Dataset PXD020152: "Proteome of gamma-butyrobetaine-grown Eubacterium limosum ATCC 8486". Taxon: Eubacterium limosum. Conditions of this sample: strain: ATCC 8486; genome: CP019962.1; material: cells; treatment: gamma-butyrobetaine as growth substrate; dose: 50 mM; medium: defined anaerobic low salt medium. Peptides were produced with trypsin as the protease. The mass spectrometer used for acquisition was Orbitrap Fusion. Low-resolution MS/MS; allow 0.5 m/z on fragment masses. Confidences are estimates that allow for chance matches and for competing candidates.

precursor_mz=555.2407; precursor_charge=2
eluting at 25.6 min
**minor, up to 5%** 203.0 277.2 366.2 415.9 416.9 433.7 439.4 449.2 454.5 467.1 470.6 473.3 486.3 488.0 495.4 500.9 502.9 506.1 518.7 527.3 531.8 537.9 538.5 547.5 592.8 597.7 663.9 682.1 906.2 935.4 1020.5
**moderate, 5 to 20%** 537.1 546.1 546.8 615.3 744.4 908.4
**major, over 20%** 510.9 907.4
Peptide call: NNQEEEYLA
Reliability: 99%
Elemental formula: C46H68N12O20; Cleavages seen: 4 of 8; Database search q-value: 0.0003; Measured neutral mass: 1108.467 Da
Interpreted peaks: y3 366.2, b4 486.3, y4 495.4, parent-H2O++ 546.1, b5 615.3, b6 744.4, b7 907.4, b7 iso1 908.4